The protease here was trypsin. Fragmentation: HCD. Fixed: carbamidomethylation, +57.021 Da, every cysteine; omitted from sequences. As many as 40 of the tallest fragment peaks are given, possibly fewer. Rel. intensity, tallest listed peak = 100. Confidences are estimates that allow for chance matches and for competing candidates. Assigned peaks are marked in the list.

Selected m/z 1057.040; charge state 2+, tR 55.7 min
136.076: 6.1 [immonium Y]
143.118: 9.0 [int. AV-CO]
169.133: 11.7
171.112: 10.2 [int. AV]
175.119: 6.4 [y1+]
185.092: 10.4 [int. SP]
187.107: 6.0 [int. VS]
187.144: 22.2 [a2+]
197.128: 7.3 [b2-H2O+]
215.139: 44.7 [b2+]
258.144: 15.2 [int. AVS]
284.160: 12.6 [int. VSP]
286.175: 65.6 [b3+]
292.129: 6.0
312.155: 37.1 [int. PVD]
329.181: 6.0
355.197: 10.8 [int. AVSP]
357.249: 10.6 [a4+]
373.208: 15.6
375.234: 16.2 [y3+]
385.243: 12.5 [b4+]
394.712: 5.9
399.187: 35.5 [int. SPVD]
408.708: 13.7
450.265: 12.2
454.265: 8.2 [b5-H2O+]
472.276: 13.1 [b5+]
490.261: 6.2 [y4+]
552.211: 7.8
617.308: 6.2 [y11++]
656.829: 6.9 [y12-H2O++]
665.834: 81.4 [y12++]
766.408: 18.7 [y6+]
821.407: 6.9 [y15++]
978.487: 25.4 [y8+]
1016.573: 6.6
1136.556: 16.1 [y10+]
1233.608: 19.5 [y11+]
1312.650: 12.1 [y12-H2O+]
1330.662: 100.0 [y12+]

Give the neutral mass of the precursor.
The expression (m/z − 1.00728) × 2 evaluates to 2112.065 Da.

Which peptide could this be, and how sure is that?
TLAVSPVDPPGTPDYIDVTR
Reliability: firm, 99%

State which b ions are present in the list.
b2, b3, b4 and b5.

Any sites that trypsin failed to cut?
No missed sites.